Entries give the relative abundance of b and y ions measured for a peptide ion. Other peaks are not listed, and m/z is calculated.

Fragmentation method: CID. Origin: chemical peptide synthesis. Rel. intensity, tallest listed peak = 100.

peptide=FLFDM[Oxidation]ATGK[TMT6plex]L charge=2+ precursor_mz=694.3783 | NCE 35
pic 1127.5968 intensité 4 <y(8)>
pic 980.5284 intensité 9 <y(7)>
pic 899.3968 intensité 2 <b(8)>
pic 865.5015 intensité 8 <y(6)>
pic 842.3753 intensité 7 <b(7)>
pic 741.3276 intensité 8 <b(6)>
pic 718.4661 intensité 15 <y(5)>
pic 670.2905 intensité 7 <b(5)>
pic 647.4290 intensité 23 <y(4)>
pic 628.8310 intensité 100 <b(9)(2+)>
pic 620.8441 intensité 17 <y(9)(2+)>
pic 564.3021 intensité 23 <y(8)(2+)>
pic 546.3813 intensité 27 <y(3)>
pic 523.2551 intensité 10 <b(4)>
pic 490.7679 intensité 3 <y(7)(2+)>
pic 489.3598 intensité 9 <y(2)>
pic 433.2544 intensité 2 <y(6)(2+)>
pic 408.2282 intensité 8 <b(3)>
pic 261.1598 intensité 3 <b(2)>

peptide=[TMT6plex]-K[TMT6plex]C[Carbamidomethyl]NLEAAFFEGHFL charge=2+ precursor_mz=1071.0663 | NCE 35
pic 1725.9034 intensité 15 <b(11)>
pic 1668.8820 intensité 16 <b(10)>
pic 1554.7046 intensité 2 <y(13)>
pic 1539.8394 intensité 13 <b(9)>
pic 1394.6740 intensité 2 <y(12)>
pic 1392.7710 intensité 20 <b(8)>
pic 1280.6310 intensité 1 <y(11)>
pic 1245.7025 intensité 26 <b(7)>
pic 1174.6654 intensité 15 <b(6)>
pic 1167.5470 intensité 3 <y(10)>
pic 1103.6283 intensité 19 <b(5)>
pic 1038.5044 intensité 23 <y(9)>
pic 1005.5190 intensité 77 <b(13)(2+)>
pic 974.5858 intensité 9 <b(4)>
pic 967.4672 intensité 5 <y(8)>
pic 931.9848 intensité 100 <b(12)(2+)>
pic 896.4301 intensité 8 <y(7)>
pic 863.4554 intensité 53 <b(11)(2+)>
pic 861.5017 intensité 6 <b(3)>
pic 834.9446 intensité 41 <b(10)(2+)>
pic 770.4233 intensité 14 <b(9)(2+)>
pic 749.3617 intensité 6 <y(6)>
pic 747.4587 intensité 2 <b(2)>
pic 697.8406 intensité 13 <y(12)(2+)>
pic 696.8891 intensité 18 <b(8)(2+)>
pic 623.3549 intensité 20 <b(7)(2+)>
pic 602.2933 intensité 4 <y(5)>
pic 587.4281 intensité 13 <b(1)>
pic 584.2771 intensité 3 <y(10)(2+)>
pic 473.2507 intensité 4 <y(4)>
pic 416.2292 intensité 3 <y(3)>

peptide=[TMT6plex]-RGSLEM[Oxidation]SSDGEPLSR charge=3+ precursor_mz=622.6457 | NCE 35
pic 947.4429 intensité 1 <y(9)>
pic 860.4108 intensité 1 <y(8)>
pic 846.4091 intensité 1 <b(14)(2+)>
pic 773.3788 intensité 2 <y(7)>
pic 697.8246 intensité 10 <b(11)(2+)>
pic 658.3519 intensité 7 <y(6)>
pic 604.7926 intensité 12 <b(9)(2+)>
pic 601.3304 intensité 100 <y(5)>
pic 472.2878 intensité 9 <y(4)>
pic 460.2471 intensité 1 <b(6)(2+)>
pic 386.7294 intensité 4 <b(5)(2+)>

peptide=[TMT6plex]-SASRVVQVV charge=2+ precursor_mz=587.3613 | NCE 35
pic 1056.6364 intensité 1 <b(8)>
pic 957.5679 intensité 11 <b(7)>
pic 857.5203 intensité 9 <y(8)>
pic 829.5093 intensité 7 <b(6)>
pic 786.4832 intensité 6 <y(7)>
pic 730.4409 intensité 2 <b(5)>
pic 699.4512 intensité 2 <y(6)>
pic 631.3725 intensité 3 <b(4)>
pic 543.3501 intensité 8 <y(5)>
pic 528.8218 intensité 48 <b(8)(2+)>
pic 479.2876 intensité 100 <b(7)(2+)>
pic 475.2714 intensité 4 <b(3)>
pic 444.2816 intensité 2 <y(4)>
pic 415.2583 intensité 12 <b(6)(2+)>
pic 393.7452 intensité 1 <y(7)(2+)>
pic 388.2393 intensité 4 <b(2)>
pic 365.7241 intensité 4 <b(5)(2+)>
pic 345.2133 intensité 2 <y(3)>
pic 317.2022 intensité 5 <b(1)>
pic 316.1899 intensité 13 <b(4)(2+)>
pic 217.1547 intensité 2 <y(2)>

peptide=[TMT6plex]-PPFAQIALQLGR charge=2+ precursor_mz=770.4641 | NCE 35
pic 1365.8092 intensité 18 <b(11)>
pic 1308.7877 intensité 6 <b(10)>
pic 1213.7052 intensité 100 <y(11)>
pic 1195.7036 intensité 27 <b(9)>
pic 1116.6523 intensité 15 <y(10)>
pic 1067.6451 intensité 36 <b(8)>
pic 969.5840 intensité 28 <y(9)>
pic 954.5610 intensité 53 <b(7)>
pic 898.5469 intensité 27 <y(8)>
pic 883.5239 intensité 38 <b(6)>
pic 657.4042 intensité 33 <y(6)>
pic 642.3813 intensité 39 <b(4)>
pic 607.3562 intensité 4 <y(11)(2+)>
pic 586.3671 intensité 14 <y(5)>
pic 571.3442 intensité 26 <b(3)>
pic 558.8298 intensité 1 <y(10)(2+)>
pic 485.2956 intensité 1 <y(9)(2+)>
pic 473.2831 intensité 13 <y(4)>
pic 449.7771 intensité 2 <y(8)(2+)>
pic 424.2757 intensité 3 <b(2)>
pic 385.7478 intensité 7 <y(7)(2+)>
pic 345.2245 intensité 8 <y(3)>
pic 329.2057 intensité 2 <y(6)(2+)>
pic 327.2230 intensité 4 <b(1)>
pic 232.1404 intensité 2 <y(2)>

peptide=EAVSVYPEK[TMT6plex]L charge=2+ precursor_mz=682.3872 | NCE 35
pic 1064.6189 intensité 12 <y(7)>
pic 977.5869 intensité 8 <y(6)>
pic 878.5185 intensité 85 <y(5)>
pic 875.4146 intensité 1 <b(8)>
pic 715.4551 intensité 100 <y(4)>
pic 649.3192 intensité 31 <b(6)>
pic 618.4024 intensité 4 <y(3)>
pic 617.8658 intensité 14 <y(9)(2+)>
pic 616.8398 intensité 34 <b(9)(2+)>
pic 582.3473 intensité 9 <y(8)(2+)>
pic 532.8131 intensité 7 <y(7)(2+)>
pic 489.3598 intensité 4 <y(2)>
pic 486.2558 intensité 14 <b(5)>
pic 439.7629 intensité 7 <y(5)(2+)>
pic 387.1874 intensité 6 <b(4)>
pic 300.1554 intensité 4 <b(3)>
pic 201.0870 intensité 1 <b(2)>

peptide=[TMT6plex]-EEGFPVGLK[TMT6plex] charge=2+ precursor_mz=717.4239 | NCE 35
pic 1075.6349 intensité 14 <y(8)>
pic 1058.5720 intensité 16 <b(8)>
pic 946.5923 intensité 39 <y(7)>
pic 945.4879 intensité 9 <b(7)>
pic 889.5709 intensité 16 <y(6)>
pic 888.4664 intensité 19 <b(6)>
pic 789.3980 intensité 8 <b(5)>
pic 742.5024 intensité 100 <y(5)>
pic 692.3453 intensité 76 <b(4)>
pic 645.4497 intensité 6 <y(4)>
pic 546.3813 intensité 42 <y(3)>
pic 545.2769 intensité 23 <b(3)>
pic 489.3598 intensité 14 <y(2)>
pic 488.2554 intensité 26 <b(2)>
pic 473.7998 intensité 4 <y(7)(2+)>
pic 376.2757 intensité 27 <y(1)>
pic 371.7549 intensité 1 <y(5)(2+)>
pic 359.2128 intensité 17 <b(1)>

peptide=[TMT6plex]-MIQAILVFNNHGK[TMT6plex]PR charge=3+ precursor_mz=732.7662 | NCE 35
pic 1410.8168 intensité 12 <y(10)>
pic 1373.7812 intensité 8 <b(10)>
pic 1297.7327 intensité 12 <y(9)>
pic 1259.7383 intensité 16 <b(9)>
pic 1198.6643 intensité 44 <y(8)>
pic 1145.6954 intensité 8 <b(8)>
pic 1051.5958 intensité 28 <y(7)>
pic 1011.5898 intensité 100 <b(14)(2+)>
pic 998.6270 intensité 48 <b(7)>
pic 963.0634 intensité 56 <b(13)(2+)>
pic 937.5529 intensité 20 <y(6)>
pic 918.5439 intensité 96 <y(14)(2+)>
pic 899.5586 intensité 84 <b(6)>
pic 862.0019 intensité 52 <y(13)(2+)>
pic 823.5100 intensité 56 <y(5)>
pic 797.9726 intensité 44 <y(12)(2+)>
pic 786.4745 intensité 96 <b(5)>
pic 784.4344 intensité 32 <b(12)(2+)>
pic 762.4540 intensité 28 <y(11)(2+)>
pic 755.9237 intensité 24 <b(11)(2+)>
pic 705.9120 intensité 76 <y(10)(2+)>
pic 686.4510 intensité 84 <y(4)>
pic 673.3904 intensité 92 <b(4)>
pic 649.3700 intensité 56 <y(9)(2+)>
pic 629.4296 intensité 24 <y(3)>
pic 602.3533 intensité 48 <b(3)>
pic 599.8358 intensité 32 <y(8)(2+)>
pic 526.3016 intensité 20 <y(7)(2+)>
pic 474.2948 intensité 44 <b(2)>
pic 469.2801 intensité 32 <y(6)(2+)>
pic 412.2586 intensité 36 <y(5)(2+)>
pic 361.2107 intensité 64 <b(1)>
pic 343.7292 intensité 12 <y(4)(2+)>
pic 272.1717 intensité 16 <y(2)>

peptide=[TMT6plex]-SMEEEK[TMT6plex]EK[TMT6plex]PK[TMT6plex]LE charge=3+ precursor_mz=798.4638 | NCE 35
pic 1678.9288 intensité 5 <b(8)>
pic 1321.6710 intensité 15 <b(7)>
pic 1201.7556 intensité 5 <y(6)>
pic 1192.6284 intensité 2 <b(6)>
pic 1123.6654 intensité 5 <b(11)(2+)>
pic 1072.7130 intensité 46 <y(5)>
pic 1067.1234 intensité 2 <b(10)(2+)>
pic 1039.0945 intensité 17 <y(11)(2+)>
pic 973.5743 intensité 17 <y(10)(2+)>
pic 909.0530 intensité 37 <y(9)(2+)>
pic 888.4944 intensité 7 <b(9)(2+)>
pic 844.5317 intensité 37 <y(8)(2+)>
pic 839.9681 intensité 56 <b(8)(2+)>
pic 835.3705 intensité 37 <b(5)>
pic 780.0104 intensité 83 <y(7)(2+)>
pic 715.4551 intensité 100 <y(4)>
pic 706.3279 intensité 44 <b(4)>
pic 618.4024 intensité 17 <y(3)>
pic 601.3815 intensité 10 <y(6)(2+)>
pic 596.8178 intensité 66 <b(6)(2+)>
pic 577.2853 intensité 22 <b(3)>
pic 536.8602 intensité 29 <y(5)(2+)>
pic 448.2427 intensité 5 <b(2)>
pic 317.2022 intensité 5 <b(1)>

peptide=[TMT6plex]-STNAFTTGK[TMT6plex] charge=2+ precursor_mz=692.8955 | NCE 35
pic 1068.5887 intensité 12 <y(8)>
pic 1009.5152 intensité 71 <b(8)>
pic 967.5410 intensité 11 <y(7)>
pic 952.4937 intensité 8 <b(7)>
pic 853.4981 intensité 24 <y(6)>
pic 851.4460 intensité 19 <b(6)>
pic 782.4610 intensité 25 <y(5)>
pic 750.3984 intensité 27 <b(5)>
pic 635.3926 intensité 35 <y(4)>
pic 603.3300 intensité 25 <b(4)>
pic 534.7980 intensité 6 <y(8)(2+)>
pic 534.3448 intensité 37 <y(3)>
pic 532.2928 intensité 23 <b(3)>
pic 484.2741 intensité 1 <y(7)(2+)>
pic 433.2972 intensité 20 <y(2)>
pic 418.2499 intensité 8 <b(2)>
pic 391.7341 intensité 2 <y(5)(2+)>
pic 376.2757 intensité 100 <y(1)>
pic 317.2022 intensité 7 <b(1)>

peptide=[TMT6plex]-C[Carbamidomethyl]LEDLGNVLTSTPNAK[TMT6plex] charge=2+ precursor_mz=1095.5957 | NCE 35
pic 1814.9155 intensité 5 <b(15)>
pic 1800.9905 intensité 3 <y(15)>
pic 1743.8784 intensité 2 <b(14)>
pic 1687.9064 intensité 3 <y(14)>
pic 1558.8638 intensité 9 <y(13)>
pic 1532.7827 intensité 9 <b(12)>
pic 1443.8369 intensité 37 <y(12)>
pic 1431.7351 intensité 5 <b(11)>
pic 1344.7031 intensité 15 <b(10)>
pic 1330.7528 intensité 26 <y(11)>
pic 1273.7313 intensité 8 <y(10)>
pic 1243.6554 intensité 34 <b(9)>
pic 1159.6884 intensité 12 <y(9)>
pic 1130.5713 intensité 43 <b(8)>
pic 1060.6200 intensité 47 <y(8)>
pic 1031.5029 intensité 37 <b(7)>
pic 947.5359 intensité 45 <y(7)>
pic 917.4600 intensité 13 <b(6)>
pic 860.4385 intensité 28 <b(5)>
pic 846.4882 intensité 33 <y(6)>
pic 759.4562 intensité 21 <y(5)>
pic 747.3544 intensité 100 <b(4)>
pic 658.4086 intensité 84 <y(4)>
pic 632.3275 intensité 17 <b(3)>
pic 561.3558 intensité 3 <y(3)>
pic 503.2849 intensité 9 <b(2)>
pic 447.3128 intensité 8 <y(2)>
pic 390.2009 intensité 10 <b(1)>
pic 376.2757 intensité 12 <y(1)>